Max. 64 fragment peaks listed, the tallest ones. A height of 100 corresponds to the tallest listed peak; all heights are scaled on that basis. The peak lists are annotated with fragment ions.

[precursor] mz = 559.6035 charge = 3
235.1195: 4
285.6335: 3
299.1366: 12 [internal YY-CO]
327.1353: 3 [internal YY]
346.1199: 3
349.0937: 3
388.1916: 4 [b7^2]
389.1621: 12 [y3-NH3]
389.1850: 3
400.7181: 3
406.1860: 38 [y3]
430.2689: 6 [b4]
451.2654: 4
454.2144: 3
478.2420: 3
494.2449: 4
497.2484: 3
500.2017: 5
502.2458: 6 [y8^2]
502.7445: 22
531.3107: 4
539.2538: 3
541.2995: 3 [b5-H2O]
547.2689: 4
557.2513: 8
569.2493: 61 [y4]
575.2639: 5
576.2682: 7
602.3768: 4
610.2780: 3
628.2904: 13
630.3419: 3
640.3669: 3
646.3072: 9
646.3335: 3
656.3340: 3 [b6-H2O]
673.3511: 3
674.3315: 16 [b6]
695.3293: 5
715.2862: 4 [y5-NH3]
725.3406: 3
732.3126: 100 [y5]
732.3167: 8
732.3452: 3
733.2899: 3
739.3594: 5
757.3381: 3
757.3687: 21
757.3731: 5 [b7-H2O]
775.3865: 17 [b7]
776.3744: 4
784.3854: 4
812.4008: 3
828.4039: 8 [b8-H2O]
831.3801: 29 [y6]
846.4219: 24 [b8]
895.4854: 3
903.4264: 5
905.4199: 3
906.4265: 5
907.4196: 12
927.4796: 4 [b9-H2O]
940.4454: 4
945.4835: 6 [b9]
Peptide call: SLKTEDTAVYYC[+57.0215]AR (prob. 0.99)
Modified residues: carbamidomethylation on C12
Calculated mass: 1675.7876 Da
Mass error: +0.7 ppm
Matched intensity: 62%
Backbone bonds with an ion: 7 of 13
Specificity: one end was not made by the enzyme
Residues whose order the peaks leave open: S1-T4, E5-D6, C12-R14

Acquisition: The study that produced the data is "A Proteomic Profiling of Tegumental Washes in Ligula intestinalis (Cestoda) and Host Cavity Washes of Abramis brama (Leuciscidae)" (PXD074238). The sample: extract: PBS wash with protease inhibitors. The sample was digested using trypsin. Instrument of acquisition: timsTOF Pro.